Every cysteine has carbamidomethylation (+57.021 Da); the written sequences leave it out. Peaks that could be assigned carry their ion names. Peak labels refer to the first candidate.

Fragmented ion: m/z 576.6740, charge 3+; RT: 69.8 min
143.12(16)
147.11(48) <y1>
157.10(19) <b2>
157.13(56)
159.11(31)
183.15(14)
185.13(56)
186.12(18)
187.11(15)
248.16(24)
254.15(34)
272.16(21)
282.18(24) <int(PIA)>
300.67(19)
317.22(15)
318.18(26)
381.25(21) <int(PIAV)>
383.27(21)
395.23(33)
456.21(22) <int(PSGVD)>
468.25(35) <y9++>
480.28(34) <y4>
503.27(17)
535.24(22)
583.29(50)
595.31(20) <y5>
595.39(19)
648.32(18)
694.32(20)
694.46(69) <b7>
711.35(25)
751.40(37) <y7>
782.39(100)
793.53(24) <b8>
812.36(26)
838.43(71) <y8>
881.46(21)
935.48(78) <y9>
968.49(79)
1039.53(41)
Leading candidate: VGKKPIAVPSGVDFSVK
Probability: 99%
Other possibilities: none close
Mods: none; Elemental formula: C80H134N20O22; Monoisotopic mass: 1726.9982 Da; Intensity explained: 37%; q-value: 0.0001; Protein match: Large ribosomal subunit protein uL6 (rplF, Q8RIH1); Residues: 4-20; Residues whose order the peaks leave open: V1-G2, K3-A7, G11-V12, F14-V16
Likely interfering peptide: IASVAQGMFTK/2 at m/z 576.81, with 185.13: b2; 248.16: y2; 272.16: b3; 395.23: y3; 583.29: y5; 711.35: y6; 782.39: y7; 881.46: y8; 968.49: y9; 1039.53: y10

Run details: Material from Fusobacterium nucleatum subsp. nucleatum ATCC 23726 was analysed. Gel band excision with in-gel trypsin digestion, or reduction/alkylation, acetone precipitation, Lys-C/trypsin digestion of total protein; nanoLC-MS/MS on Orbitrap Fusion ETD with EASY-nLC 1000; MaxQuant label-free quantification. Conditions of this sample: strain: ATCC 23726; material: cells; genome: NZ_CP028109.1. Proteolysis: trypsin. Mass spectrometer: Orbitrap Fusion. Fragmentation method: HCD.